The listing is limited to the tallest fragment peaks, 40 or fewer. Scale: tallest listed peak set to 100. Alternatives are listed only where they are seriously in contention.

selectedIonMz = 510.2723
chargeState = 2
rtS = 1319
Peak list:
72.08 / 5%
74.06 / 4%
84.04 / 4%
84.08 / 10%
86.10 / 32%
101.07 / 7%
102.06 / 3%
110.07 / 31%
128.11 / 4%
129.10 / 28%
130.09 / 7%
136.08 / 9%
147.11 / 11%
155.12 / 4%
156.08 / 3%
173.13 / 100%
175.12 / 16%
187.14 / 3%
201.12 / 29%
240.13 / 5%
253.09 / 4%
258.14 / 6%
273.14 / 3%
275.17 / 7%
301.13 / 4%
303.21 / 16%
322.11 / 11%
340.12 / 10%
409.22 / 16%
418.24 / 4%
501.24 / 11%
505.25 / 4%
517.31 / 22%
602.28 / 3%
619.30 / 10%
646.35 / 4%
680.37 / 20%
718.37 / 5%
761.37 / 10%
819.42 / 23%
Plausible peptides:
1) TVTVNTEQK (0.99)
Calculated monoisotopic mass: 1018.5295 Da; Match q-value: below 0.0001; Species: Mus musculus; Measured neutral mass: 1018.530 Da; Order not shown by the fragments: T1-V2, T6-E7
Peak labels:
72.08 Imm-V
74.06 a1
84.04 Imm-E-H2O
84.08 Imm-K-NH3
101.07 Imm-Q
102.06 Imm-E
129.10 y1-H2O
130.09 y1-NH3
147.11 y1
173.13 a2
201.12 b2
258.14 y2-NH3
275.17 y2
505.25 y4
602.28 y5-NH3
619.30 y5
718.37 y6
819.42 y7

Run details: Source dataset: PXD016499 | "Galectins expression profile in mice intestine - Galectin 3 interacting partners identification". Organism of origin: Mus musculus. Sample details: strain: C57BL/6; material: jejunum enterocytes. Protease: trypsin. Ions fragmented via HCD.